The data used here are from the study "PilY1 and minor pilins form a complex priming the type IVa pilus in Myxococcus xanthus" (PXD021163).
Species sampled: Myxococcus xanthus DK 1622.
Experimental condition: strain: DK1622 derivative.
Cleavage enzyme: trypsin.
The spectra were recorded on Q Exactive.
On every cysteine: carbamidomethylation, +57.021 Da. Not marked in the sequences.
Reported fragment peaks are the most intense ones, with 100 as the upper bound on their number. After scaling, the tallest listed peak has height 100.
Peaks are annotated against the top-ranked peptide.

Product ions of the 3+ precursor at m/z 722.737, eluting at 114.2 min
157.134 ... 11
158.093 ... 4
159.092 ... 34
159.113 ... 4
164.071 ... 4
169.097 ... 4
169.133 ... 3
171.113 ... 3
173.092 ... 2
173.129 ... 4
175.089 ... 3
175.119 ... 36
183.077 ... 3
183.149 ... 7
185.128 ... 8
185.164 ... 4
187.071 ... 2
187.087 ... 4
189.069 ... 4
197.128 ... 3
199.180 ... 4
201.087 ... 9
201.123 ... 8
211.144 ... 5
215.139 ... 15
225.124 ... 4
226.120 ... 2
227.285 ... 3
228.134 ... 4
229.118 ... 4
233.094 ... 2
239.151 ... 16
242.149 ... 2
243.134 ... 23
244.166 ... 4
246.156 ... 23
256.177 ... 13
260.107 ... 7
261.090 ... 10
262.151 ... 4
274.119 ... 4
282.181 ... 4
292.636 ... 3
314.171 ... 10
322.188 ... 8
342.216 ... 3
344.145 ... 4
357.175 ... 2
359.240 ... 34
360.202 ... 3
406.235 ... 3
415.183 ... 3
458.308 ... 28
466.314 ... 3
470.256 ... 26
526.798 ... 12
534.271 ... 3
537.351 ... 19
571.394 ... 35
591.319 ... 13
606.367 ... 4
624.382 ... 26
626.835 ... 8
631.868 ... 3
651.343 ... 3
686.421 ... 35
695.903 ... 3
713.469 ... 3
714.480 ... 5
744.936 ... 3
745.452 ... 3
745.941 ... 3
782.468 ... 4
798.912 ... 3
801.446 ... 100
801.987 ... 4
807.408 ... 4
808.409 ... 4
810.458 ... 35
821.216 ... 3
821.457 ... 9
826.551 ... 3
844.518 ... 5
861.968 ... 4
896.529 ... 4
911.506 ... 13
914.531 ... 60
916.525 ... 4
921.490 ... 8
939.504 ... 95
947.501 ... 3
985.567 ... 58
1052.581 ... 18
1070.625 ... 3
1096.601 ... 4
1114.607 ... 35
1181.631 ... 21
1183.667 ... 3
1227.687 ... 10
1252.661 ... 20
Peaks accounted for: 175.119: y1+, 246.156: y2+, 359.240: y3+, 458.308: y4+, 571.394: y5+, 686.421: y6+, 801.446: y7+, 914.531: y8+, 985.567: y9+, 1114.607: y10+, 1227.687: y11+, 256.177: b2+, 466.314: b4+, 537.351: b5+, 624.382: b6+, 810.458: b7+, 939.504: b8+, 470.256: b8++, 1052.581: b9+, 526.798: b9++, 1181.631: b10+, 591.319: b10++, 1252.661: b11+, 626.835: b11++, 158.093: y1-NH3+, 342.216: y3-NH3+, 1096.601: y10-H2O+, 947.501: y17-NH3++, 239.151: b2-NH3+, 606.367: b6-H2O+, 921.490: b8-H2O+, 782.468: a7+, 911.506: a8+, 157.134: internal LA-CO, 173.092: internal EA-CO, 183.077: internal EA-H2O, 183.149: internal PL-CO, 185.128: internal LA, 201.087: internal EA, 201.123: internal LD-CO, 211.144: internal PL, 215.139: internal EL-CO, 225.124: internal EL-H2O, 229.118: internal LD, 243.134: internal EL, 274.119: internal SW, 282.181: internal PLA, 314.171: internal LEA, 344.145: internal LDD, 415.183: internal ALDD, 159.092: imm. W
Top hit: VRPLASWELEALDDLVLAR
Certainty: firm, 99%
Modified residues: none; Chemical formula: C98H160N26O29; Share of listed intensity explained: 84%; Cleavages seen: 16 of 18; Protein's organism: Myxococcus xanthus; Stretches of unproven order: V1-R2, P3-L4